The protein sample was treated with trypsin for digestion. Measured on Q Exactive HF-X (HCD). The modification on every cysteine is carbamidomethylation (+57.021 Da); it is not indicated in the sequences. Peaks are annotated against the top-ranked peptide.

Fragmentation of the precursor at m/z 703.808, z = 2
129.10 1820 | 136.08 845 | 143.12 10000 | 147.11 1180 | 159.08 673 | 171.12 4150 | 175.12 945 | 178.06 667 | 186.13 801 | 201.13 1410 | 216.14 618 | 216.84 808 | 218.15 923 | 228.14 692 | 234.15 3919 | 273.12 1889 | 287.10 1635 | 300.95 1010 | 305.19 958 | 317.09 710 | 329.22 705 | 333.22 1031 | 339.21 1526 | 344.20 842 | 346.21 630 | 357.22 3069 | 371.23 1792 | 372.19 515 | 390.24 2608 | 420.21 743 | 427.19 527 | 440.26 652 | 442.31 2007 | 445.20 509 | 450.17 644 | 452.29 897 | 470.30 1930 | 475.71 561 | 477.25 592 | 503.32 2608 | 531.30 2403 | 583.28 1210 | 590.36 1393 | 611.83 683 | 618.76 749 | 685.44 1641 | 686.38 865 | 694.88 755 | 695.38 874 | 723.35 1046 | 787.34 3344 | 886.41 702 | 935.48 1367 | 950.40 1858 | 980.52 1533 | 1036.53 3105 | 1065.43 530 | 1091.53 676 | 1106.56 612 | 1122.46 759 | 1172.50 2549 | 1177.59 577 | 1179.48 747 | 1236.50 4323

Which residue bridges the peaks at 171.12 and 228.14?
Delta = 57.02; match: glycine (G) (residue mass 57.02).

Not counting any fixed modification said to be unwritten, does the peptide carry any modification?
Reportable modification: yes; oxidation on M9.

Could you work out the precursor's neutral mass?
1405.601 Da, from (m/z − 1.00728) × 2.

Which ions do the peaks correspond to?
147.11 [y1] | 234.15 [y2] | 305.19 [y3] | 420.21 [y4] | 583.28 [y5] | 787.34 [y7] | 950.40 [y8] | 475.71 [y8++] | 1065.43 [y9] | 1122.46 [y10] | 1179.48 [y11] | 1236.50 [y12] | 618.76 [y12++] | 171.12 [b2] | 228.14 [b3] | 129.10 [y1-H2O] | 216.14 [y2-H2O] | 723.35 [y7-CH4SO] | 886.41 [y8-CH4SO] | 1172.50 [y12-CH4SO] | 143.12 [a2] | 287.10 [internal-GGGD] | 136.08 [imm Y]

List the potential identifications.
AVGGGDYGM[Oxidation]YDASK - 99%

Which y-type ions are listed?
y1, y2, y3, y4, y5, y7, y8, y9, y10, y11 and y12.

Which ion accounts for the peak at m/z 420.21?
m/z 420.21 is assigned as y4, that is, the last 4 residues (DASK), charge 1+.

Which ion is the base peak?
m/z 143.12, ion a2, the first 2 residues (AV), charge 1+, minus CO.